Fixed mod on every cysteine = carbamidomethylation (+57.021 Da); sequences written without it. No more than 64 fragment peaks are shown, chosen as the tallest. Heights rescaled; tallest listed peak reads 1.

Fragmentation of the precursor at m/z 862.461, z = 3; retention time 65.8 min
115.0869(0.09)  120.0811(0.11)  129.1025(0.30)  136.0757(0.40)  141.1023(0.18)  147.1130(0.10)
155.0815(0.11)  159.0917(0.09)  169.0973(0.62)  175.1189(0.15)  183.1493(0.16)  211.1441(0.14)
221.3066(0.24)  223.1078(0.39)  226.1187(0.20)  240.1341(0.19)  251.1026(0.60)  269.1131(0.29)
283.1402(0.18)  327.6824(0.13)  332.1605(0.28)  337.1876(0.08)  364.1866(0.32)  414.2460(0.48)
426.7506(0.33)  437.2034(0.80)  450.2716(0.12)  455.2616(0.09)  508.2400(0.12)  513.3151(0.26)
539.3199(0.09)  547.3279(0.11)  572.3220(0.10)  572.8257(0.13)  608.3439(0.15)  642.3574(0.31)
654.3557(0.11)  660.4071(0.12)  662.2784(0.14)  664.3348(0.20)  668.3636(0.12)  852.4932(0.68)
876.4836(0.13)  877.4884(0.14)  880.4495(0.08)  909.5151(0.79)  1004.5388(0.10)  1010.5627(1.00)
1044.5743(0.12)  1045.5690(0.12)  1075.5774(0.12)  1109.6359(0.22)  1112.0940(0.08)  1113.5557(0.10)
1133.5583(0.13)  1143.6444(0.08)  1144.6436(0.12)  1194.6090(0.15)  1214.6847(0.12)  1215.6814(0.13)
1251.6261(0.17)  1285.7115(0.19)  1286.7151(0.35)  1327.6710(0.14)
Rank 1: SYIYEKPLAEGPQVTGPIEVPAAR
Posterior probability: 0.99
Alternative assignments: none found
Intensity explained: 56% | Backbone bonds with an ion: 12 of 23 | Source protein: Cysteine-rich protein 2 (CRIP2, P52943) | Residues: 74-97 | Protein's organism: Homo sapiens | Measured neutral mass: 2584.361 Da | Order taken from the database: S1-Y2, Y4-E10, P12-Q13, P17-I18, P21-A23
Annotated peaks:
y1: 175.1189
y4: 414.2460
y5: 513.3151
y6: 642.3574
y8: 852.4932
y8^2: 426.7506
y9: 909.5151
y9^2: 455.2616
y10: 1010.5627
y11: 1109.6359
b2: 251.1026
b3: 364.1866
b10: 1194.6090
b11: 1251.6261
a2: 223.1078
internal PA-CO: 141.1023
internal GP: 155.0815
internal PA: 169.0973
internal PL-CO: 183.1493
internal PL: 211.1441
internal PQ: 226.1187
internal PAA: 240.1341
internal GPQ: 283.1402
Imm-Y: 136.0757

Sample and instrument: The sample was prepared from Homo sapiens. Experimental condition: material: kidney tissue; method: LC-MS/MS, Q Exactive HF. Which fragmentation method? HCD.